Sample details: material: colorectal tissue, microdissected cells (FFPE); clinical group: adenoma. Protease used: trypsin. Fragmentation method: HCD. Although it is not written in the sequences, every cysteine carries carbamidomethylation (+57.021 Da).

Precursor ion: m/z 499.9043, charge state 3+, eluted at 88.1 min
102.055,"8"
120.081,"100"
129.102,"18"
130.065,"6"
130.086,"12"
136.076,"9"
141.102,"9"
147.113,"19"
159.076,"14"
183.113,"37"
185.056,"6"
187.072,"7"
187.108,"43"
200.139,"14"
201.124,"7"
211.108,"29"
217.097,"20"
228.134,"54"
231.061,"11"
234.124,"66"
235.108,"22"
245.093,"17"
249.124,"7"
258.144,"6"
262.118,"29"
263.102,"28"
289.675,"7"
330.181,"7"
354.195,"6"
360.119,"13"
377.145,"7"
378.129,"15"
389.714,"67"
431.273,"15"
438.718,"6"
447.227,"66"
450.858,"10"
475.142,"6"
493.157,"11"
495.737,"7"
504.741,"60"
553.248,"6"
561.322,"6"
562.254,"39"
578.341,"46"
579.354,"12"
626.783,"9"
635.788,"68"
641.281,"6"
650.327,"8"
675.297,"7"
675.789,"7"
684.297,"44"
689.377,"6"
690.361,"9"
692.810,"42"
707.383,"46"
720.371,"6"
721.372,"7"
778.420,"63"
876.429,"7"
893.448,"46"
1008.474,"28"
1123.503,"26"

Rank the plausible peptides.
INFDDN[Deamidated]AEFRQK
ID confidence: 99%
Lower-ranked matches: nothing close

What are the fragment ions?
{"102.055": "E immonium", "120.081": "F immonium", "129.102": "y1-H2O", "130.086": "y1-NH3", "147.113": "y1", "159.076": "int(N[Deamidated]A-CO)", "187.072": "int(N[Deamidated]A)", "200.139": "a2", "211.108": "b2-NH3", "228.134": "b2", "231.061": "int(DD)", "234.124": "int(NF-CO)", "235.108": "int(FD-CO)", "258.144": "y2-NH3", "262.118": "int(NF)", "263.102": "int(FD)", "289.675": "y4 2+", "354.195": "y5 2+", "377.145": "int(NFD)", "378.129": "int(FDD)", "389.714": "y6 2+", "431.273": "y3", "438.718": "y7-NH3 2+", "447.227": "y7 2+", "493.157": "int(FDDN[Deamidated])", "495.737": "y8-H2O 2+", "504.741": "y8 2+", "553.248": "y9-H2O 2+", "562.254": "y9 2+", "578.341": "y4", "626.783": "y10-H2O 2+", "635.788": "y10 2+", "684.297": "y11-NH3 2+", "689.377": "y5-H2O", "690.361": "y5-NH3", "692.810": "y11 2+", "707.383": "y5", "778.420": "y6", "876.429": "y7-NH3", "893.448": "y7", "1008.474": "y8", "1123.503": "y9"}

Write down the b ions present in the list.
b2.